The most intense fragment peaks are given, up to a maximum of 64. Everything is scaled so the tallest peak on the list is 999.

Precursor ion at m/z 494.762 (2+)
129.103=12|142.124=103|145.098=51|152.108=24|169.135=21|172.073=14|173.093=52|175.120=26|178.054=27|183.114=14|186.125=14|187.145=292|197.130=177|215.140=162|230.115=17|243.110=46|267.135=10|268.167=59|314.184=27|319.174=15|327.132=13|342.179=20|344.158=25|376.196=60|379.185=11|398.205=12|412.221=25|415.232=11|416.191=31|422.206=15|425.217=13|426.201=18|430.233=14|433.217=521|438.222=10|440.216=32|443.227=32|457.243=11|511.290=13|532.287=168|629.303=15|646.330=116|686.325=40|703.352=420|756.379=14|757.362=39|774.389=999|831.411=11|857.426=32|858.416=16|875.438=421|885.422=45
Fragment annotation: 175.120 (y1+ +R); 319.174 (y3+ +GS); 376.196 (y4+ +G); 433.217 (y5+ +G); 532.287 (y6+ +V); 646.330 (y7+ +N); 703.352 (y8+ +G); 774.389 (y9+ +A); 875.438 (y10+ +T); 438.222 (y10++); 215.140 (b2+ +IT); 457.243 (b5+ +AGN); 416.191 (y5-NH3+); 629.303 (y7-NH3+); 686.325 (y8-NH3+); 756.379 (y9-H2O+); 757.362 (y9-NH3+); 379.185 (y9-NH3++); 857.426 (y10-H2O+); 858.416 (y10-NH3+); 197.130 (b2-H2O+); 268.167 (b3-H2O+); 440.216 (b5-NH3+); 187.145 (a2+); 145.098 (TA-CO internal); 172.073 (GN internal); 173.093 (TA internal); 230.115 (TAG internal); 243.110 (AGN internal); 342.179 (AGNV internal); 344.158 (TAGN internal)
Sequences that fit:
1. ITAGNVGGGSR | confident, 99%
Modified residues: none
Molecular formula: C39H69N15O15
Calculated mass: 987.5098 Da
Intensity explained: 89%
Bonds covered: 9 of 10
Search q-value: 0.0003
Taxon: Kuenenia stuttgartiensis

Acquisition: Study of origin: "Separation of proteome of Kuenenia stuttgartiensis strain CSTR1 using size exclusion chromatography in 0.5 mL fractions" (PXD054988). The origin of the sample is Candidatus Kuenenia stuttgartensis. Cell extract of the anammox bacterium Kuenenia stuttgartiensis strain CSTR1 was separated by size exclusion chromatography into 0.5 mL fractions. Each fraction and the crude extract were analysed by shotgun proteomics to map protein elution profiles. Digestion protease: trypsin. Instrument: Orbitrap Fusion; fragmentation: HCD.